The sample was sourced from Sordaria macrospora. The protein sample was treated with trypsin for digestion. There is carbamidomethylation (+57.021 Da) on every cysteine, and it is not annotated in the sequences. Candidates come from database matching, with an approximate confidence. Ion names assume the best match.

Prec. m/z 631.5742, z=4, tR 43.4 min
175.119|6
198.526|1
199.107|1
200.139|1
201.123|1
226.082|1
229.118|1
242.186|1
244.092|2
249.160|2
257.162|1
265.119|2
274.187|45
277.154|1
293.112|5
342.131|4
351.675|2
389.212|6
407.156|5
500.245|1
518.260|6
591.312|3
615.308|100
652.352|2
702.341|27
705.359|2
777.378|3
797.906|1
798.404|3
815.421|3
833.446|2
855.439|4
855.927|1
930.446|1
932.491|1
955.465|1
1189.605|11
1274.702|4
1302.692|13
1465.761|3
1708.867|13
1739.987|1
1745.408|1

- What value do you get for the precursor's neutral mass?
  2522.268 Da, calculated as (m/z − 1.00728) × 4.

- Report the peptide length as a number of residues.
  The peptide is 21 residues long.

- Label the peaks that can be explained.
    175.119 y1
  274.187 y2
  389.212 y3
  518.260 y4
  615.308 y5
  702.341 y6
  351.675 y6^2
  815.421 y7
  242.186 b2
  591.312 b5
  705.359 b6
  833.446 b7
  1189.605 b10
  1302.692 b11
  1465.761 b12
  797.906 b13^2
  1708.867 b14
  257.162 y2-17
  500.245 y4-18
  798.404 y7-17
  1274.702 a11
  201.123 internal LS
  226.082 internal EN-18
  229.118 internal EV
  244.092 internal EN
  249.160 internal IY-28
  265.119 internal YE-28
  277.154 internal IY
  293.112 internal YE
  342.131 internal PED
  407.156 internal YEN

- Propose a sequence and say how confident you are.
  KLEGYNKQEVIYENLSPEDVR
Confidence: confident
Other contenders: none found

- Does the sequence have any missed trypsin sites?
  Missed cleavage count: 2; located after K1 and K7.

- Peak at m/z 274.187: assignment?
  The identity of the m/z 274.187 peak is y2: the last 2 residues (VR), charge 1+.

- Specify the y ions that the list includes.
  y1, y2, y3, y4, y5, y6 and y7.

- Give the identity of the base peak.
  You are looking at y5 at m/z 615.308, which corresponds to the last 5 residues (PEDVR), charge 1+.